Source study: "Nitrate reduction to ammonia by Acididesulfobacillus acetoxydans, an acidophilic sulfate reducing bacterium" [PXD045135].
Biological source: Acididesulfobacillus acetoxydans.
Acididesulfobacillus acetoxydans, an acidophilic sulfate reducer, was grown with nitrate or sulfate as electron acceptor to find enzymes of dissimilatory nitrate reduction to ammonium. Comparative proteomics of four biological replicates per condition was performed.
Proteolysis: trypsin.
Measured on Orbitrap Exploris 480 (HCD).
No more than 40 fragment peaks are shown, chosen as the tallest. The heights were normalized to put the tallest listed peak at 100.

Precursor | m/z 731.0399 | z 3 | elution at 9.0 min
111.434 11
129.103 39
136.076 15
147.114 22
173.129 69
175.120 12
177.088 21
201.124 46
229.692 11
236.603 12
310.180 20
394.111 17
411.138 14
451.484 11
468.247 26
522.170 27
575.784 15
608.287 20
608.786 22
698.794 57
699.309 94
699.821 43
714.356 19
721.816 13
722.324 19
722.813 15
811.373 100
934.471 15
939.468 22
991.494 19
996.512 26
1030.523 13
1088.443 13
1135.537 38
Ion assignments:
ion	m/z
a2	173.129
y2	177.088
b2	201.124
y9	934.471
y10	991.494
y12	1135.537
Potential peptides: {"TVTVKEQQAAGSGQVRESGTSA": "tentative"}